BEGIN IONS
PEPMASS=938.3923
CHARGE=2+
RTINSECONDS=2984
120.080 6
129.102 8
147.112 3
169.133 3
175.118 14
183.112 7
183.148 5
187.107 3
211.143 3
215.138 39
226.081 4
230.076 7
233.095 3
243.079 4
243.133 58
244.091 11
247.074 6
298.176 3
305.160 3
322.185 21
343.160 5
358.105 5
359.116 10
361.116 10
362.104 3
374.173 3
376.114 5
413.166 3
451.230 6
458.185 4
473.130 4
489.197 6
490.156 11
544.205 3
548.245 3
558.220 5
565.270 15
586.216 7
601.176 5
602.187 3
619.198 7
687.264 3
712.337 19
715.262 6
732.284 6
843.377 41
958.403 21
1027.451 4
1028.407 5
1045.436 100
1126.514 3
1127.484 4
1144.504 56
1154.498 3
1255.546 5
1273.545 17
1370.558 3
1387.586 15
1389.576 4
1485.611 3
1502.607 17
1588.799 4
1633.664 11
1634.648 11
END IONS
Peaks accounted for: y1 (175.12), y2 (322.19), y3 (451.23), y4 (565.27), y5 (712.34), y6 (843.38), y7 (958.40), y8 (1045.44), y9 (1144.50), y10 (1273.55), y11 (1387.59), y12 (1502.61), y13 (1633.66), b2 (243.13), b3 (374.17), b4 (489.20), b6 (732.28), y2-NH3 (305.16), y4-NH3 (548.25), y8-NH3 (1028.41), y9-NH3 (1127.48), y11-NH3 (1370.56), b5-NH3 (586.22), b6-NH3 (715.26), a2 (215.14), int. VS (187.11), int. NE-H2O (226.08), int. DN (230.08), int. NE (244.09), int. MD (247.07), int. NEV (343.16), int. EMD-H2O (358.11), int. DNE (359.12), int. MDN (361.12), int. EMD (376.11), int. DNEV (458.19), int. EMDN (490.16), imm F (120.08)
Assignment: IEMDNEVSDMFNEFR (confidence 0.99)
Chemical formula: C79H118N20O29S2 | Cleavages seen: 13 of 14 | Neutral mass: 1874.770 Da

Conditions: Peptides were produced with trypsin as the protease. Spectra were acquired by HCD fragmentation; the instrument was Orbitrap Exploris 480.